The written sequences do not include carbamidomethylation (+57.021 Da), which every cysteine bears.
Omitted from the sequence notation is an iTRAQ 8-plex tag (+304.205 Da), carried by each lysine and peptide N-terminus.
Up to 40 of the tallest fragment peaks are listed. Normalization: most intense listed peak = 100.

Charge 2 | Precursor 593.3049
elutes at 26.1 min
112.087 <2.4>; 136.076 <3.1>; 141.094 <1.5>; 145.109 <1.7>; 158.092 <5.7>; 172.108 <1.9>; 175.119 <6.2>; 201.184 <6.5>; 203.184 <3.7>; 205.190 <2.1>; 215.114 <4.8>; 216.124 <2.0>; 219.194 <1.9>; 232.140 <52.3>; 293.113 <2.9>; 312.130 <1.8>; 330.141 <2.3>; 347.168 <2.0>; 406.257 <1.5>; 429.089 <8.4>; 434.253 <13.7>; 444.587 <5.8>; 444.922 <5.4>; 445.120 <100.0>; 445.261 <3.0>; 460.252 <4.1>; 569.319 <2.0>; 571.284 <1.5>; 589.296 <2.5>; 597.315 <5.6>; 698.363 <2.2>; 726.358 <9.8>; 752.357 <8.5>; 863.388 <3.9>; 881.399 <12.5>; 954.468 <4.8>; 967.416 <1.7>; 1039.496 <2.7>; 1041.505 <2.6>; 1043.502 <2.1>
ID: EYEIDGR (prob. 99%)
Mods: only the fixed ones
Formula: C44[13C]7H80N13[15N]O18
Calculated monoisotopic mass: 1184.5980 Da
Intensity explained: 45%
Bonds covered: 6 of 6
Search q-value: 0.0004
Observed mass: 1184.595 Da
Residues the ladder does not order: none
What each peak is:
112.087 <2.4> R-NH3 immonium; 136.076 <3.1> Y immonium; 141.094 <1.5> none; 145.109 <1.7> none; 158.092 <5.7> y1-NH3; 172.108 <1.9> none; 175.119 <6.2> y1; 201.184 <6.5> none; 203.184 <3.7> none; 205.190 <2.1> none; 215.114 <4.8> y2-NH3; 216.124 <2.0> none; 219.194 <1.9> none; 232.140 <52.3> y2; 293.113 <2.9> YE internal; 312.130 <1.8> none; 330.141 <2.3> y3-NH3; 347.168 <2.0> y3; 406.257 <1.5> a1; 429.089 <8.4> none; 434.253 <13.7> b1; 444.587 <5.8> none; 444.922 <5.4> none; 445.120 <100.0> none; 445.261 <3.0> none; 460.252 <4.1> y4; 569.319 <2.0> a2; 571.284 <1.5> y5-H2O; 589.296 <2.5> y5; 597.315 <5.6> b2; 698.363 <2.2> a3; 726.358 <9.8> b3; 752.357 <8.5> y6; 863.388 <3.9> none; 881.399 <12.5> none; 954.468 <4.8> b5; 967.416 <1.7> none; 1039.496 <2.7> none; 1041.505 <2.6> none; 1043.502 <2.1> none

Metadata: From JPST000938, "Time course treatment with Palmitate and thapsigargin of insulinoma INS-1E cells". The sample was sourced from Rattus rattus. The enzyme used for digestion was trypsin. Mass spectrometer LTQ Orbitrap Velos, fragmentation HCD.